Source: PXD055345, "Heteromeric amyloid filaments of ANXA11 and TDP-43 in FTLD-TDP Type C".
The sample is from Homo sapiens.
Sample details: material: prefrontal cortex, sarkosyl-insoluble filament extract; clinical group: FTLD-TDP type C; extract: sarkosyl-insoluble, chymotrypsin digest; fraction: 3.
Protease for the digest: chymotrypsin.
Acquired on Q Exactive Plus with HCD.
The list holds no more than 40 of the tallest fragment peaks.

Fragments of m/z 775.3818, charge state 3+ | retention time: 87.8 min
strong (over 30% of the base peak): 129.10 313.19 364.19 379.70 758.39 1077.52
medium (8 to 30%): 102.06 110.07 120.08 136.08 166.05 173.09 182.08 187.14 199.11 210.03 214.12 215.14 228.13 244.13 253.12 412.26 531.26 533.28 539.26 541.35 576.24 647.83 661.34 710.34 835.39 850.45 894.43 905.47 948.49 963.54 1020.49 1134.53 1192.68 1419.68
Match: KRYEEELEINDFPQTARW
Confidence in the match: high, 99%
PTMs: none
Chemical formula: C104H154N28O33
Precursor error: +0.1 ppm
Fragment assignments:
102.06 immonium E
120.08 immonium F
136.08 immonium Y
173.09 int TA
228.13 int IN
379.70 y6++
533.28 y4
539.26 b8++
661.34 y5
710.34 b11++
758.39 y6
835.39 b6
905.47 y7
948.49 b7
1020.49 y8
1077.52 b8
1134.53 y9
1419.68 b11